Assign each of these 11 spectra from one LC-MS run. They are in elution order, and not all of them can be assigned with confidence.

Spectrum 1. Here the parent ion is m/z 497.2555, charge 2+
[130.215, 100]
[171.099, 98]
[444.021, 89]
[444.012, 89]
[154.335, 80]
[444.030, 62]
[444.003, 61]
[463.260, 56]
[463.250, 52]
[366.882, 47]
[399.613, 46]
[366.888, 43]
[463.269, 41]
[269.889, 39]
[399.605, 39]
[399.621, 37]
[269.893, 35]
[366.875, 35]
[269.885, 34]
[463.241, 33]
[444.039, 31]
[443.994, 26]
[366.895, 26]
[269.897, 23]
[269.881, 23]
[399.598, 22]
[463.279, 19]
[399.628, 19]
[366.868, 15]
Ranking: no peptide assigned

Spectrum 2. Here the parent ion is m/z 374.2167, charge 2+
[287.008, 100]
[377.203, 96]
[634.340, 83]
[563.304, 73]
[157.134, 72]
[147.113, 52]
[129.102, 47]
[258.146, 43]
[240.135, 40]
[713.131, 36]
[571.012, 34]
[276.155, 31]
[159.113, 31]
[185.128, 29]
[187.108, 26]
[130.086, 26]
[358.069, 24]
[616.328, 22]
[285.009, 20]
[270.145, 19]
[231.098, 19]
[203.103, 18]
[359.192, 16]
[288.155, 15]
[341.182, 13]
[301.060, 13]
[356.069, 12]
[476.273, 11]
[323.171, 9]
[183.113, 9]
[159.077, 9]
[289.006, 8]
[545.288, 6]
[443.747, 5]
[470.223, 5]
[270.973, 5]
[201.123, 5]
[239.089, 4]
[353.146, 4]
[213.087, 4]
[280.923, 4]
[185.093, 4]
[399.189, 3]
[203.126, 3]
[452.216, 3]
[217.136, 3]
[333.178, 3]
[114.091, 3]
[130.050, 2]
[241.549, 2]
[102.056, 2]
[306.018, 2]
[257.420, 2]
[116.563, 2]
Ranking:
1. IASVTEK (confidence 98%)
Modifications: none
Molecular formula: C32H58N8O12
Stretches of unproven order: none
Marked peaks:
mz,ion
147.113,y1 +K
276.155,y2 +E
377.203,y3 +T
476.273,y4 +V
563.304,y5 +S
634.340,y6 +A
185.128,b2 +IA
129.102,y1-H2O
130.086,y1-NH3
258.146,y2-H2O
359.192,y3-H2O
545.288,y5-H2O
616.328,y6-H2O
157.134,a2
159.077,AS internal
159.113,SV-CO internal
183.113,VT-H2O internal
187.108,SV internal
201.123,VT internal
203.103,TE-CO internal
213.087,TE-H2O internal
231.098,TE internal
270.145,SVT-H2O internal
288.155,SVT internal
102.056,immonium E

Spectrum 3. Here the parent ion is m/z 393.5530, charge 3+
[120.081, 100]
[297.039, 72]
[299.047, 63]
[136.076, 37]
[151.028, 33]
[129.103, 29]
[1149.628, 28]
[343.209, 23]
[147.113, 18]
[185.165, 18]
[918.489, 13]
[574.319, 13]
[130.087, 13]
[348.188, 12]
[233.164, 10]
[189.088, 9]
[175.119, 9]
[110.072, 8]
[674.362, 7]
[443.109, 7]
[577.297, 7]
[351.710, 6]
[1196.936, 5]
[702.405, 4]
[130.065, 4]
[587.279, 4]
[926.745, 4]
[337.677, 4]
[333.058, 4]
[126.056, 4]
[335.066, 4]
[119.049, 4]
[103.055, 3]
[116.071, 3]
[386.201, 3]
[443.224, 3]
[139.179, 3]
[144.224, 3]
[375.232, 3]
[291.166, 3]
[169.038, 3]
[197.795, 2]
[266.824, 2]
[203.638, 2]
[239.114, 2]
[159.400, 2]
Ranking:
1. FISEKGEAGIK (confidence 90%)
Modifications: none
Molecular formula: C53H87N13O17
Stretches of unproven order: F1-I2, G6-I10
Marked peaks:
mz,ion
147.113,y1 +K
574.319,y6
351.710,y7^2 +K
918.489,y9 +SE
348.188,b3 +FIS
129.103,y1-H2O
130.087,y1-NH3
233.164,a2
386.201,KGEA internal
120.081,immonium F

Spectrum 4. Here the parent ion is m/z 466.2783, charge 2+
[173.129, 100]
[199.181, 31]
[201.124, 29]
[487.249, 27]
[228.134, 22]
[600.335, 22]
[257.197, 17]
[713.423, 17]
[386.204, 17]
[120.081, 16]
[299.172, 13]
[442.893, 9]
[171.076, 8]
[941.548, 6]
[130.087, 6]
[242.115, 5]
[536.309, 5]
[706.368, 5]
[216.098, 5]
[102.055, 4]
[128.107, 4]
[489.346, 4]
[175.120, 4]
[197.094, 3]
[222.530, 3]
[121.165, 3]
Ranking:
1. QGVTTLLSL (confidence 55%)
Marked peaks:
mz,ion
386.204,b4
487.249,b5 +T
600.335,b6 +L
713.423,b7 +L
201.124,y2-H2O

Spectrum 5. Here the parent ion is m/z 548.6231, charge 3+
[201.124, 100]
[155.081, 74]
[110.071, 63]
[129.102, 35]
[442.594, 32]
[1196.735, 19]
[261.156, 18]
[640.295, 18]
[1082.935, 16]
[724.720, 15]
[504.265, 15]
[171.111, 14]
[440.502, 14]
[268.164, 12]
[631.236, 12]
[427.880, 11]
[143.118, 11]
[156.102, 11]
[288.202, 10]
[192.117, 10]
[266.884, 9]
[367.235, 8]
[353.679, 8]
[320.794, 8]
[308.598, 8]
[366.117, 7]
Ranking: no confident match

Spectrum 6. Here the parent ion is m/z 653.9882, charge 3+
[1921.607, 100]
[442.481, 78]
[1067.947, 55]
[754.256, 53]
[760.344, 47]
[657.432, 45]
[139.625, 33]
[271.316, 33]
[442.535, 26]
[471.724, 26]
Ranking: unidentified

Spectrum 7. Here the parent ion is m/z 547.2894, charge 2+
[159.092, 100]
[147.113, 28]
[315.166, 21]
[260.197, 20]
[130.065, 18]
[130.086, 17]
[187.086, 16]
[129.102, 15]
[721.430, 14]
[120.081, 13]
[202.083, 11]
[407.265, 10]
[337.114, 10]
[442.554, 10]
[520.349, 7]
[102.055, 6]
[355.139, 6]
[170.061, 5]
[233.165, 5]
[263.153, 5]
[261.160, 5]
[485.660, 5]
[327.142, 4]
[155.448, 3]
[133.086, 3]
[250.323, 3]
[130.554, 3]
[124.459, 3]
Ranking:
1. EGWSNLFLK (confidence 95%)
Modifications: none
Molecular formula: C52H76N12O14
Stretches of unproven order: E1-W3, S4-N5
Marked peaks:
mz,ion
147.113,y1 +K
260.197,y2 +L
407.265,y3 +F
520.349,y4 +L
721.430,y6 +SN
129.102,y1-H2O
130.086,y1-NH3
355.139,b3-H2O
102.055,a1
202.083,SN internal
233.165,LF-CO internal
261.160,LF internal
315.166,SNL internal
120.081,immonium F
159.092,immonium W

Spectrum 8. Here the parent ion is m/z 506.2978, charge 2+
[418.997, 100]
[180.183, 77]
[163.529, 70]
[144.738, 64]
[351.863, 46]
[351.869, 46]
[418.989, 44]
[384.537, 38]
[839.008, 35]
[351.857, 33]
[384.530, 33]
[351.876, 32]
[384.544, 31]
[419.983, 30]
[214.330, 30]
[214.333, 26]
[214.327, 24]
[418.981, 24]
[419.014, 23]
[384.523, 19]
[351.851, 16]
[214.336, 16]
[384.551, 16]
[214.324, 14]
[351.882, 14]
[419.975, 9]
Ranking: none found

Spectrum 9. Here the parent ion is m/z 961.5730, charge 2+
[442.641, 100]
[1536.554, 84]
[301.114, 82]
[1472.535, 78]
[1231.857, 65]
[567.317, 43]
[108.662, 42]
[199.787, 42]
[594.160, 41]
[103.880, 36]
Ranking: no confident match

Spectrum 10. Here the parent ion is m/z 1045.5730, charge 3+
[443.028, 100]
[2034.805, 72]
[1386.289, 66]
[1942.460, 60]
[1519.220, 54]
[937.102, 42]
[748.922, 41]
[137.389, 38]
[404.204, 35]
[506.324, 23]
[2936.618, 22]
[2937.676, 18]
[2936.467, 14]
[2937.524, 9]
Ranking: none found

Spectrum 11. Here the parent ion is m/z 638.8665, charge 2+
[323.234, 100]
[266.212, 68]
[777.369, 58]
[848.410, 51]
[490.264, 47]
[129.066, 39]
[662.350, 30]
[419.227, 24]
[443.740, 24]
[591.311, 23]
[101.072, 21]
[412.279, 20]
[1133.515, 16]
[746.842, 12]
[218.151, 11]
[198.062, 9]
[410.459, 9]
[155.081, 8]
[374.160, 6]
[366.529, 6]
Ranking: unidentified

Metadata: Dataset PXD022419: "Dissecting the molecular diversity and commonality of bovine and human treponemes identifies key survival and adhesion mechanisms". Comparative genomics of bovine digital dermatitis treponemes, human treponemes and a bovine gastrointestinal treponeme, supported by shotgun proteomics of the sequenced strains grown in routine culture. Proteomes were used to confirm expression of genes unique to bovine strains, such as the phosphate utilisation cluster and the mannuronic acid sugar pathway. enzyme=trypsin. Instrument used: Q Exactive.